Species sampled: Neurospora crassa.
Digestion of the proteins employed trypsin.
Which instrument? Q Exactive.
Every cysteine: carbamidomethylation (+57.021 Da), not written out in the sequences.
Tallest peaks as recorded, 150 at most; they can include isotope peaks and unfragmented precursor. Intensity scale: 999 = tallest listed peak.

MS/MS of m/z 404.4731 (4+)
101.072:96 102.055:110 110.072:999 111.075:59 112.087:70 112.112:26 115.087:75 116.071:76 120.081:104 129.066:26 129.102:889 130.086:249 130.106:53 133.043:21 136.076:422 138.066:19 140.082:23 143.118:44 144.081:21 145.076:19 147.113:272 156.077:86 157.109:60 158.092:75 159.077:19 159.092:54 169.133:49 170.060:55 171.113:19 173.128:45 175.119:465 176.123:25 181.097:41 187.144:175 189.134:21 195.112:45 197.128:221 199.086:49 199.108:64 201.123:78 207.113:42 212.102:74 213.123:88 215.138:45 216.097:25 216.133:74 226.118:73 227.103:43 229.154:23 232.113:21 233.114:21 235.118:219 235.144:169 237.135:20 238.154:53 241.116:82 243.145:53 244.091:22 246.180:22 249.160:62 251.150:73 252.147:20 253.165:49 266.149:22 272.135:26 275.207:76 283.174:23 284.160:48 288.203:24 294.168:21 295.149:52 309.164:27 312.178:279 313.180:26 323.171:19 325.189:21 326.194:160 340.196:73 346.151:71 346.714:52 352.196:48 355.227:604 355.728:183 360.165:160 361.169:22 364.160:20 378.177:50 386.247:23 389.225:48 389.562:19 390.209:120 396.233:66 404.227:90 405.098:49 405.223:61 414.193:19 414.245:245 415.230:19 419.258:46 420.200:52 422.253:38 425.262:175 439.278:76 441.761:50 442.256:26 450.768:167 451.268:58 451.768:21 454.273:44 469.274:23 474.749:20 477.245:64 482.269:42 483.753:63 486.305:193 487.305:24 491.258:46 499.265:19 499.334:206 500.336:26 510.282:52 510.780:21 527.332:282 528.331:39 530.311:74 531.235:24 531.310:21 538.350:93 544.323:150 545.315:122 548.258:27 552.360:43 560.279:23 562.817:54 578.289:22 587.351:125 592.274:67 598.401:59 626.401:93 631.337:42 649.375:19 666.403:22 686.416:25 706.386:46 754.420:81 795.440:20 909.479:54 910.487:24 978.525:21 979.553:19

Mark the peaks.
110.072: immonium H; 175.119: y1; 312.178: y2; 235.118: b2; 425.262: y3; 360.165: b3-H2O; 102.055: immonium E; 101.072: immonium Q; 538.350: y4; 158.092: y1-NH3; 112.087: immonium R-NH3; 157.109: y1-H2O; 111.075: immonium H 13C; 909.479: y7; 562.817: y9(2+); 295.149: y2-NH3; 510.282: y8-H2O(2+); 378.177: b3; 389.225: y6-H2O(2+); 491.258: b4; 706.386: b6; 313.180: y2 13C; 176.123: y1 13C; 910.487: y7 13C; 560.279: b5-H2O; 578.289: b5; 361.169: b3-H2O 13C; 666.403: y5; 294.168: y2-H2O; 510.780: y8-H2O(2+) 13C; 325.189: y5-NH3(2+); 795.440: y6; 649.375: y5-NH3

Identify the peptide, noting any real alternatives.
HPE[+14.0157]LSKNEQLIHR
Probability: 90%